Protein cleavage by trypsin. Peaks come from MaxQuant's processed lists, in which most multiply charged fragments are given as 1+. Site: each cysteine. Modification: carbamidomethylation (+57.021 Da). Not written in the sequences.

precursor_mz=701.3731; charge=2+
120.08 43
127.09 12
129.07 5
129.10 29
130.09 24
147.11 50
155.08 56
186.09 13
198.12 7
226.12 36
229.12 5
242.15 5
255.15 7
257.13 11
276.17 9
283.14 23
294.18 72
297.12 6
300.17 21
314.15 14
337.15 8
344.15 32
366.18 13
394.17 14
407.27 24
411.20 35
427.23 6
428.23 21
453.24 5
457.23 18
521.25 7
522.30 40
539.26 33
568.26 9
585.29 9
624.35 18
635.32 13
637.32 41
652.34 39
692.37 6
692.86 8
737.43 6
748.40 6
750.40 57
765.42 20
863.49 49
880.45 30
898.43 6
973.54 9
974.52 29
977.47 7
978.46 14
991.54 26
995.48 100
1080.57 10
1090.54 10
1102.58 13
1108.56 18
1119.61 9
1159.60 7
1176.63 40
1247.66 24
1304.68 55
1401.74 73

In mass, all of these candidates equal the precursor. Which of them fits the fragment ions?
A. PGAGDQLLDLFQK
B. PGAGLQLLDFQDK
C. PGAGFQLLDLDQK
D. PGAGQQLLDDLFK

Candidate D. b and y ions that find a matching peak: 9 for A, 9 for B, 9 for C and 21 for D.

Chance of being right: 99%
Assignments: 120.08: F immonium, 127.09: a2, 129.07: internal GA, 129.10: y1-18, 130.09: y1-17, 147.11: y1, 155.08: b2, 186.09: internal GQ, 198.12: a3, 226.12: b3, 229.12: internal LD, 242.15: internal QL, 255.15: a4, 257.13: internal QQ, 276.17: y2-18, 283.14: b4, 294.18: y2, 314.15: internal GQQ, 344.15: internal LDD, 394.17: b5-17, 407.27: y3, 411.20: b5, 427.23: internal GQQL, 457.23: internal LLDD, 521.25: b6-18, 539.26: b6, 624.35: a7, 635.32: b7-17, 637.32: y5, 652.34: b7, 692.37: parent-18^2+, 692.86: parent-17^2+, 737.43: a8, 748.40: b8-17, 750.40: y6, 765.42: b8, 863.49: y7, 880.45: b9, 973.54: y8-18, 974.52: y8-17, 977.47: b10-18, 978.46: b10-17, 991.54: y8, 995.48: b10, 1080.57: a11, 1090.54: b11-18, 1102.58: y9-17, 1108.56: b11, 1119.61: y9, 1159.60: y10-17, 1176.63: y10, 1247.66: y11, 1304.68: y12, 1401.74: parent